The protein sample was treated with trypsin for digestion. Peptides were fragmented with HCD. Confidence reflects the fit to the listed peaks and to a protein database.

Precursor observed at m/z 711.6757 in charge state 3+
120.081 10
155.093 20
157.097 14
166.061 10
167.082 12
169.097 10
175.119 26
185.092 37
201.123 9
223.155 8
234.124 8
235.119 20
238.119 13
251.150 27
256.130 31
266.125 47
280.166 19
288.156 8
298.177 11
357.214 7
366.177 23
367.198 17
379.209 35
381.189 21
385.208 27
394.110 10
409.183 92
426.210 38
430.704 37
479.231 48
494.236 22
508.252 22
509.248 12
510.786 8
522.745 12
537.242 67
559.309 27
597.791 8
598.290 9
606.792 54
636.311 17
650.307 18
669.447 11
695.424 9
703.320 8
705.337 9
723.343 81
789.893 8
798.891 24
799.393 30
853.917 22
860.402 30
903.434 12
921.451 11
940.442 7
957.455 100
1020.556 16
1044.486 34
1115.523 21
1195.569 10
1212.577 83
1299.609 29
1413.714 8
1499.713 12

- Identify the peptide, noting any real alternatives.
  (+43.01)-DLHQPSLSPASPHSQGFER (almost certain)

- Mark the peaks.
  y8+ (957.46); b3+ (409.18); y11+ (1212.58); y6+ (723.34); b4+ (537.24); y11++ (606.79); y8++ (479.23); internal HQ (266.13); internal PS (185.09); y7++ (430.70); internal LHQ (379.21); y9+ (1044.49); internal SPA (256.13); y15++ isotope (799.39); y7+ (860.40); y12+ (1299.61); internal LH (251.15); internal PSLS (385.21); y1+ (175.12); y15++ (798.89); y4+ (508.25); y16-H2O++ (853.92); y10+ (1115.52); a3+ (381.19); internal PH (235.12); internal PSL-H2O (280.17); y12++ (650.31); y5+ (636.31); internal PS-CO (157.10); internal SPA-H2O (238.12); a4+ (509.25); internal PS-H2O (167.08); y14+ (1499.71); y9++ (522.75); b8-H2O+ (903.43); internal PSL (298.18); b8+ (921.45); immonium F (120.08); internal PA (169.10); internal SL (201.12); y6-H2O+ (705.34); y11-H2O++ isotope (598.29); y15-H2O++ (789.89); internal LH-CO (223.16); y11-H2O++ (597.79); internal SLS (288.16); b6-H2O+ (703.32)

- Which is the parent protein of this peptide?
  Oxysterol-binding protein-related protein 8 (OSBPL8, Q9BZF1), residues 58 to 76.

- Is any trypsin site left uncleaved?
  It has none.

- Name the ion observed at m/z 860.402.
  The ion y7+ accounts for m/z 860.402: the last 7 residues (HSQGFER), charge 1+.

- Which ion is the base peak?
  m/z 957.455 represents y8+, namely the last 8 residues (PHSQGFER), charge 1+.